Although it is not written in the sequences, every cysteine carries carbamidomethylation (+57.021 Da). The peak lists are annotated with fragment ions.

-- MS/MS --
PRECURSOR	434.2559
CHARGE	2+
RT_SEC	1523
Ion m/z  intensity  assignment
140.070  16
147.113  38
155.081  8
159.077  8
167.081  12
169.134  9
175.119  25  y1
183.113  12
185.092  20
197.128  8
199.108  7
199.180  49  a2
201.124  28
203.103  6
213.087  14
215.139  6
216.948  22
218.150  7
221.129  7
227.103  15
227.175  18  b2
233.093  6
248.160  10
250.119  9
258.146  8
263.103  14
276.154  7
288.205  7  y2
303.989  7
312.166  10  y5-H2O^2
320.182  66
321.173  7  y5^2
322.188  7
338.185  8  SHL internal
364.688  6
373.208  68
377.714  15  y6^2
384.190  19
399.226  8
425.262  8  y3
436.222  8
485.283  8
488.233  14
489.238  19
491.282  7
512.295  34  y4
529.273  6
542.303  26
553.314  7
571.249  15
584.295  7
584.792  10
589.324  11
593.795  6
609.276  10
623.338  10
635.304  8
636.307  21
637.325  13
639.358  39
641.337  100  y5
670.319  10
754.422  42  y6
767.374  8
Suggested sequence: ILESHLR, near certain
Modifications: none
Formula: C38H66N12O11
Share of listed intensity explained: 30%
Backbone bonds with an ion: 6 of 6
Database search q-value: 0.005
Taxon: Bos taurus
Neutral mass: 866.497 Da

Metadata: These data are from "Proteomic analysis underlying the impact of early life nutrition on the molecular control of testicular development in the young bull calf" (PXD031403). Species: Bos taurus. Recorded for this sample: material: testes parenchyma. The protease here was trypsin. The instrument was Q Exactive, and the fragmentation method was HCD.